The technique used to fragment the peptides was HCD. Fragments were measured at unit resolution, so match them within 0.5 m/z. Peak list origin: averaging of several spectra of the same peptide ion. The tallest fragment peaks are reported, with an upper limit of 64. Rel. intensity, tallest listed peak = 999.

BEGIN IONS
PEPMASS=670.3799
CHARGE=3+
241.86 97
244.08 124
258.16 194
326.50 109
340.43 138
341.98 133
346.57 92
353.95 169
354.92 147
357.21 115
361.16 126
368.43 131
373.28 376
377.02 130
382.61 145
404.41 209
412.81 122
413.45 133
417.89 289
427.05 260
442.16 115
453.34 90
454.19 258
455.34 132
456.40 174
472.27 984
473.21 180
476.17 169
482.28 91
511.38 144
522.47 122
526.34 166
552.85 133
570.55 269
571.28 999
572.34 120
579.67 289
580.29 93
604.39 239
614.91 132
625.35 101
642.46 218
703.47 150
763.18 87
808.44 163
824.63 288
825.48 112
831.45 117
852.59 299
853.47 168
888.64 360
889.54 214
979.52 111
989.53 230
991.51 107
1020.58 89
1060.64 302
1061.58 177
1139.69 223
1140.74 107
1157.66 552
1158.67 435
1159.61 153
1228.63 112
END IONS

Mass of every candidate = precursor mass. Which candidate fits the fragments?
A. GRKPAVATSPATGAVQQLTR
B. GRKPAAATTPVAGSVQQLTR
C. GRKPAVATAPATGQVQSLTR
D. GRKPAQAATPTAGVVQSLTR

The answer is GRKPAVATAPATGQVQSLTR, option C. The b and y ions that match come to 6 for A, 6 for B, 16 for C and 6 for D.

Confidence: 99%
What each peak is: 1157.66 y11; 1158.67 y11 M+1; 888.64 y8; 1060.64 y10; 852.59 b9; 579.67 y11^2; 427.05 b9^2; 604.39 y5; 989.53 y9; 1139.69 y11-H2O; 889.54 y8 M+1; 258.16 y2-H2O; 1061.58 y10 M+1; 853.47 b9 M+1; 703.47 y6; 614.91 y12^2; 831.45 y7; 1228.63 y12; 1140.74 y11-H2O M+1; 1020.58 b11